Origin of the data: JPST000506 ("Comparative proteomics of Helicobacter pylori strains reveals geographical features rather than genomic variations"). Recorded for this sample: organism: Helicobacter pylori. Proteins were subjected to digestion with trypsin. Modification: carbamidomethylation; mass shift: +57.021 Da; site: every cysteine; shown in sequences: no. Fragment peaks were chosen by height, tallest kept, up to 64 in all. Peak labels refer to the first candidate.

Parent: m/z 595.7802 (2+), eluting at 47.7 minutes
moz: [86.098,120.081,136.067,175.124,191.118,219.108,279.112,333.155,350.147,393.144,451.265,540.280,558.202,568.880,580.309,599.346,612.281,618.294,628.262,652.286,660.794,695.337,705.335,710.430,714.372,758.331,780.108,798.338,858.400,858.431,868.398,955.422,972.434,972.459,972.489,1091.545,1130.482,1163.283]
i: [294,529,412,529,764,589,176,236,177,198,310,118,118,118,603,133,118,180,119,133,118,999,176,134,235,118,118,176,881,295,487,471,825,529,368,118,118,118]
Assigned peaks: 451.265 is y3, 580.309 is y4, 695.337 is y5, 858.400 is y6, 972.434 is y7, 219.108 is b2, 333.155 is b3, 955.422 is y7-NH3, 191.118 is a2, 393.144 is int. NYD, 86.098 is L/I immonium, 120.081 is F immonium
Rank 1: AFNYDEYLR, 99%
PTMs: none; Calculated monoisotopic mass: 1189.5404 Da; Mass error: +4.6 ppm; Explained intensity: 55%; Bond coverage: 5 of 8; Neutral mass: 1189.546 Da